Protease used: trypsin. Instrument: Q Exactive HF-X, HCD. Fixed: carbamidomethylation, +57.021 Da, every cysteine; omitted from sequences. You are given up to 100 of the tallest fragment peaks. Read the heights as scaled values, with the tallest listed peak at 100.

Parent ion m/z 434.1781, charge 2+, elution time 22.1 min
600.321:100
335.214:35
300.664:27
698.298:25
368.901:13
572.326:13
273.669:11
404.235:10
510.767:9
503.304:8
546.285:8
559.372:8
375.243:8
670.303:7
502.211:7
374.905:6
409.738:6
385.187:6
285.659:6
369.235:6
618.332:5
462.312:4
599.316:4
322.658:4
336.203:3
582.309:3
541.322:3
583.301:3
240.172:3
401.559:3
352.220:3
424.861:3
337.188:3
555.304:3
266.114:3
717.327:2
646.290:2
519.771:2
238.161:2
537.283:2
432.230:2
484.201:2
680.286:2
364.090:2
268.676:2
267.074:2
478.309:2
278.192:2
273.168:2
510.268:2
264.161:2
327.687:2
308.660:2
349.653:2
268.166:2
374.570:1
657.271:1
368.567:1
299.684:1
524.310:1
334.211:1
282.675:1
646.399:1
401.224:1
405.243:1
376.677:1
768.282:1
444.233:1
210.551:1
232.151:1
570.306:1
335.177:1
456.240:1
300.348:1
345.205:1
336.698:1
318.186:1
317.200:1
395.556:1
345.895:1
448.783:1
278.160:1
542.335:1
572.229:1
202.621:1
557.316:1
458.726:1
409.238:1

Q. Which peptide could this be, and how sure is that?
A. VS(ph)VS(ph)PGR(+6) (99%)

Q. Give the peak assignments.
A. y(4)-H3PO4^2 202.62 | y(2) 238.16 | b(2) 267.07 | b(3)-H3PO4 268.17 | y(3)-NH3 318.19 | y(3) 335.21 | p-H3PO4^2 385.19 | y(4)-H3PO4 404.24 | y(4)-H2O 484.20 | y(4) 502.21 | y(5)-H3PO4 503.30 | y(6)-H3PO4 670.30 | y(6) 768.28

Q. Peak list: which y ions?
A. y2, y3, y4 and y6.

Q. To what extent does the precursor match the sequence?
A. The error is +2.4 ppm relative to the theoretical m/z of 434.1771.